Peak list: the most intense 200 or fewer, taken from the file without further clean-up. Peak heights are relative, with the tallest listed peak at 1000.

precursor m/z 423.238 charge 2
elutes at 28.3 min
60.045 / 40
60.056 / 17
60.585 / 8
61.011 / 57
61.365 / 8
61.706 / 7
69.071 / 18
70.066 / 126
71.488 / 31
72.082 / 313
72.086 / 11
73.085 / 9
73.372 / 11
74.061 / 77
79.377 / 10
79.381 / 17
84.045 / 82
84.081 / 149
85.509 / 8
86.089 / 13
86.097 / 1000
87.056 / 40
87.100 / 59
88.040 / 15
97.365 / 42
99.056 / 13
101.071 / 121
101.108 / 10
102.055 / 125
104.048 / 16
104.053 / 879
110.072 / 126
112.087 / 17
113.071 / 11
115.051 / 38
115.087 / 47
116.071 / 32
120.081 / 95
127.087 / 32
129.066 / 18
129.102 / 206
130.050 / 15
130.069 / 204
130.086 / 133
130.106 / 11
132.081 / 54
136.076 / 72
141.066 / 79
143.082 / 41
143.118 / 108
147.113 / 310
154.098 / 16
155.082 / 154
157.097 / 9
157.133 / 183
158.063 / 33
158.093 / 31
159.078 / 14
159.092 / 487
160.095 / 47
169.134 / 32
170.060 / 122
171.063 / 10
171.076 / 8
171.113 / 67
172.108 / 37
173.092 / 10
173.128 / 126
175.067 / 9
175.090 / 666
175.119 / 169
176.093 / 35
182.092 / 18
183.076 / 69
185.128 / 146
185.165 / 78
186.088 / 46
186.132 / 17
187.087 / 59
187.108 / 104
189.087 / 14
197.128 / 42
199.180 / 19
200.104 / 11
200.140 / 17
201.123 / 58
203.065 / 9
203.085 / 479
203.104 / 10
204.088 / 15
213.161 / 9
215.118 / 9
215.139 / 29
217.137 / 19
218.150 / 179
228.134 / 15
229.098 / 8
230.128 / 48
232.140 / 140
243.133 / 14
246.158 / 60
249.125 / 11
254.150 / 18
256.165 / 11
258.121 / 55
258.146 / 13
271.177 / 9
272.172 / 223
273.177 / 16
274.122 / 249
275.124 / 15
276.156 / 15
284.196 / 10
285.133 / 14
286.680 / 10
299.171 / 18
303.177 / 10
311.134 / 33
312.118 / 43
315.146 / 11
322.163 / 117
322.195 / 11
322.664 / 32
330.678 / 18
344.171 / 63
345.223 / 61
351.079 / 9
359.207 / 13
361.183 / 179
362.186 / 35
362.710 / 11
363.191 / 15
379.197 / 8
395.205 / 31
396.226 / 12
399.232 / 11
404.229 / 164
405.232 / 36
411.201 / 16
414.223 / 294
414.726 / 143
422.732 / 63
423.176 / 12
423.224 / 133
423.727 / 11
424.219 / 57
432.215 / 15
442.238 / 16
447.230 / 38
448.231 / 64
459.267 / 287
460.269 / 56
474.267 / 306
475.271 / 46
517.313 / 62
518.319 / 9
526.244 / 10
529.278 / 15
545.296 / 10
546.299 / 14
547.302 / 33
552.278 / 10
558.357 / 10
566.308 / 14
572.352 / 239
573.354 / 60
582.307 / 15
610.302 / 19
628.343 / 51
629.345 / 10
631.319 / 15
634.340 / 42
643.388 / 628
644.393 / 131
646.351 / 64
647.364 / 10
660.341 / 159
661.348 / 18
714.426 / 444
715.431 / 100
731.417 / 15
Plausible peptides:
1) MAALNVAR | 0.99
PTMs: none
Elemental formula: C35H64N12O10S
Theoretical neutral mass: 844.4589 Da
Matched intensity: 47%
Bonds covered: 7 of 7
Protein match: Alpha-1,4 glucan phosphorylase (Pden_4429, A1BAE9)
Residues: 764-771
Organism: Paracoccus denitrificans
Neutral mass: 844.461 Da
Order taken from the database: none
Peak annotations: 175.119 = y1, 246.158 = y2, 345.223 = y3, 459.267 = y4, 572.352 = y5, 286.680 = y5^2, 643.388 = y6, 322.195 = y6^2, 714.426 = y7, 203.085 = b2, 274.122 = b3, 158.093 = y1-NH3, 442.238 = y4-NH3, 582.307 = b6-H2O, 175.090 = a2, 115.087 = internal AA-CO, 143.082 = internal AA, 143.118 = internal VA-CO, 157.133 = internal AL-CO, 171.113 = internal VA, 185.128 = internal AL, 200.140 = internal LN-CO, 228.134 = internal LN, 256.165 = internal AAL, 299.171 = internal ALN, 72.082 = immonium V, 86.097 = immonium L/I, 87.056 = immonium N, 104.053 = immonium M, 112.087 = immonium R-NH3, 73.085 = immonium V+i, 87.100 = immonium L/I+i, 176.093 = a2+i, 186.132 = internal AL+i, 204.088 = b2+i, 275.124 = b3+i, 460.269 = y4+i, 573.354 = y5+i, 644.393 = y6+i, 715.431 = y7+i

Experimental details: The sample analysed here came from Paracoccus denitrificans SD1. Sample conditions: material: cells. Cleavage enzyme: trypsin. Acquired on Orbitrap Exploris 480 with HCD.